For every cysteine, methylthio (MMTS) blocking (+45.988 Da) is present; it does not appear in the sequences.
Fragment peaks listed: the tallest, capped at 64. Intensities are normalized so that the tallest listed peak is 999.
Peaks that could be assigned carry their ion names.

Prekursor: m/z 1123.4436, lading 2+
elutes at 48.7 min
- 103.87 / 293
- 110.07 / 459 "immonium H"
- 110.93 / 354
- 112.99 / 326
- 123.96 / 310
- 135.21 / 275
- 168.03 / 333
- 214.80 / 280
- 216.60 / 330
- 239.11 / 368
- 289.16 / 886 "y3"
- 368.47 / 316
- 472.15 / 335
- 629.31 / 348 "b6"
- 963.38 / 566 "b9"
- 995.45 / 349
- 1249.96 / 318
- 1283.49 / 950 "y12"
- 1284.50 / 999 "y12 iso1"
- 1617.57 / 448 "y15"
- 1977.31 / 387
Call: GYIGTHCGQPVCESGCLNGGR [60%]
Observed mass: 2244.873 Da

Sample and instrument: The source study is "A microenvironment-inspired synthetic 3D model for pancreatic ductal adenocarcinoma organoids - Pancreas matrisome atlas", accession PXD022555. Sample species: Mus musculus. ECM proteins solubilised in urea/SDS, reduced (TCEP), alkylated (MMTS), deglycosylated (PNGaseF), S-Trap trypsin digestion, C18 desalting; nano-LC C18 70 min gradient, Q Exactive HF-X data-dependent MS2, label-free quantification, repeated injections. Experimental condition: strain: C57BL/6; material: pancreas; health: normal; extract: extracellular matrix proteins. Proteins were subjected to digestion with trypsin. Instrument = Q Exactive HF-X.